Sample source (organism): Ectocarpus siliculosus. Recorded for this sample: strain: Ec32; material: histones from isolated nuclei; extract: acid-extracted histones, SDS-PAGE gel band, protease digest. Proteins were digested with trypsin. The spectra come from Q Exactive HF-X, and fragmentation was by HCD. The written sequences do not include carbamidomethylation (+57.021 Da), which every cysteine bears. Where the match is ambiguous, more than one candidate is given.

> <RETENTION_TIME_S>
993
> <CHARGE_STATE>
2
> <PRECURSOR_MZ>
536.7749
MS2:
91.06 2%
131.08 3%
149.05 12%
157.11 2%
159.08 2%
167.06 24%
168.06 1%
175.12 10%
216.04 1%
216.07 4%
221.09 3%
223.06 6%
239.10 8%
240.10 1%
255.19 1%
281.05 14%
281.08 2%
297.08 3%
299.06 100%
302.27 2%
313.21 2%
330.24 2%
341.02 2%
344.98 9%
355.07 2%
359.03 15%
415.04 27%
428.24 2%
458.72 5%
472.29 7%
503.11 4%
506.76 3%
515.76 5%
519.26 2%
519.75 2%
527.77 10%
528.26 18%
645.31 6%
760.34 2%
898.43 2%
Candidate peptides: {"RRDHGFER": "95%"}
Molecular formula: C44H69N19O13 | Calculated monoisotopic mass: 1071.5322 Da | Precursor mass error: +2.8 ppm | Cleavages seen: 4 of 7 | Species: Ectocarpus siliculosus
Labelled peaks: 528.26 -> prec-NH3++, 175.12 -> y1, 527.77 -> prec-H2O++, 645.31 -> y5, 458.72 -> y7++, 157.11 -> y1-H2O, 898.43 -> b7, 428.24 -> b3, 313.21 -> b2, 760.34 -> y6